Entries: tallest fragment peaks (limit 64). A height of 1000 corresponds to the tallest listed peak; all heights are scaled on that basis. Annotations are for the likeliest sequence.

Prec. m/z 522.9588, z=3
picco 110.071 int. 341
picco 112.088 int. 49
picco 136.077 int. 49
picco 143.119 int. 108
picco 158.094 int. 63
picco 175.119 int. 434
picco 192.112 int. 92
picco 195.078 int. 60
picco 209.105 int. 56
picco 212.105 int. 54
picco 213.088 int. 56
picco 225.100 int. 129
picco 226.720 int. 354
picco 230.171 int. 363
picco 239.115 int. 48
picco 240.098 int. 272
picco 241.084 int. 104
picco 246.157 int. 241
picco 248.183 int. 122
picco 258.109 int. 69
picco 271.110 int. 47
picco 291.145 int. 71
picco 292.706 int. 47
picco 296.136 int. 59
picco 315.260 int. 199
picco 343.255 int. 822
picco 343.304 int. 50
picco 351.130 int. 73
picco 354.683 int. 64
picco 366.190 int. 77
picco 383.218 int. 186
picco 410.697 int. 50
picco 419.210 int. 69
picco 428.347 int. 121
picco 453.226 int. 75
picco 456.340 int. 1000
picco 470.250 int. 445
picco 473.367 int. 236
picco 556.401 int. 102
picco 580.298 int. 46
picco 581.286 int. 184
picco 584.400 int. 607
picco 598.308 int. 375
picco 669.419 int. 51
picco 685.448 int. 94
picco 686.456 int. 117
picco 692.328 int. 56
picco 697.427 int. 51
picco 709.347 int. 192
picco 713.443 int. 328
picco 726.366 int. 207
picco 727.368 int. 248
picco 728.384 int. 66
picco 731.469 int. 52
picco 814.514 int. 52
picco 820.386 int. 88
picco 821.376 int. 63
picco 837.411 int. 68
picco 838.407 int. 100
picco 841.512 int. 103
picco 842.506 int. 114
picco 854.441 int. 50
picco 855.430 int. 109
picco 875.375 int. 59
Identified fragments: 110.071 is imm H | 112.088 is imm R-NH3 | 158.094 is y1-NH3 | 175.119 is y1 | 192.112 is y3++ | 209.105 is int. HA | 225.100 is int. SH | 230.171 is whole tag | 240.098 is int. QE-H2O | 246.157 is y2 | 258.109 is int. QE | 291.145 is y5-NH3++ | 296.136 is int. SHA | 315.260 is a1 | 343.255 is b1 | 354.683 is y6-H2O++ | 366.190 is y3-NH3 | 383.218 is y3 | 428.347 is a2 | 453.226 is y4-NH3 | 456.340 is b2 | 470.250 is y4 | 556.401 is a3 | 580.298 is y5-H2O | 581.286 is y5-NH3 | 584.400 is b3 | 598.308 is y5 | 685.448 is a4 | 709.347 is y6-NH3 | 713.443 is b4 | 726.366 is y6
Candidates:
- [+229.1629]-LLQEQQQSHAR, probability 99%
Modifications: a TMT 6/10/11-plex tag on the N-terminus
Chemical formula: C63[13C]4H112N21[15N]O21
Calculated monoisotopic mass: 1565.8477 Da
Intensity explained: 71%
Observed mass: 1565.855 Da
Residues whose order the peaks leave open: none

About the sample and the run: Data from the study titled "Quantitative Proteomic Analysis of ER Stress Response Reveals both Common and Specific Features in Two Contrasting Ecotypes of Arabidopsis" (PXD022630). The sample is from Arabidopsis thaliana. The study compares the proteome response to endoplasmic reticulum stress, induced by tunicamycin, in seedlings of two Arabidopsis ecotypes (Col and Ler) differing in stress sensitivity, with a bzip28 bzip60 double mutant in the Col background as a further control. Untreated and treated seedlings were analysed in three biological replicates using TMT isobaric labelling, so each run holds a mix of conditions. Proteolysis was carried out with trypsin. The instrument in this experiment was Q Exactive; ions were fragmented by HCD.